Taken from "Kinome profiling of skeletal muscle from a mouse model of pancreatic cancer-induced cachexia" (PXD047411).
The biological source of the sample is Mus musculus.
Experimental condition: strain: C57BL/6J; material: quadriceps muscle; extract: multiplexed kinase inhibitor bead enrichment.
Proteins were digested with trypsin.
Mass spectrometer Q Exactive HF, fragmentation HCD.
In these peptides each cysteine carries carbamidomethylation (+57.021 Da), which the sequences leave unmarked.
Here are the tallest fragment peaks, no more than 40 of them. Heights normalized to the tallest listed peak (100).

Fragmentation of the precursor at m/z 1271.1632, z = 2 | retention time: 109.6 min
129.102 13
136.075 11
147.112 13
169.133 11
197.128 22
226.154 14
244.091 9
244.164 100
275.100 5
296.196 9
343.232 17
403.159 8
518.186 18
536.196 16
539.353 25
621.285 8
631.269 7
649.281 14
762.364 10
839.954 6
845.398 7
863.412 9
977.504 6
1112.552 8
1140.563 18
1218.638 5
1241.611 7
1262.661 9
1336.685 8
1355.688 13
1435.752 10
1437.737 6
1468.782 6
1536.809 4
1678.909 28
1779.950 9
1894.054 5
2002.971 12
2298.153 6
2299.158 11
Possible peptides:
1. EYQDLLTPLLHQTTEGYPVVPK 99%
Mods: none | Molecular formula: C117H181N27O36 | Intensity explained: 84% | Bond coverage: 11 of 21 | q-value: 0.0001 | Protein match: Phosphorylase b kinase regulatory subunit beta (Phkb, Q7TSH2) | Location: 379-400 | Protein's organism: Mus musculus | Neutral mass: 2540.312 Da
Identified fragments:
ion	m/z
y1+	147.112
y2+	244.164
y3+	343.232
y5+	539.353
y11+	1218.638
y12+	1355.688
y13+	1468.782
y15+	1678.909
y15++	839.954
y16+	1779.950
b4+	536.196
b5+	649.281
b6+	762.364
b7+	863.412
b17+	2002.971
b20+	2298.153
y1-H2O+	129.102
y2-H2O+	226.154
b2-H2O+	275.100
b3-H2O+	403.159
b4-H2O+	518.186
b5-H2O+	631.269
b7-H2O+	845.398
a5+	621.285
internal-PV-CO	169.133
internal-PV	197.128
internal-QD	244.091
internal-PVV	296.196
Imm-Y	136.075
b20+ isotope	2299.158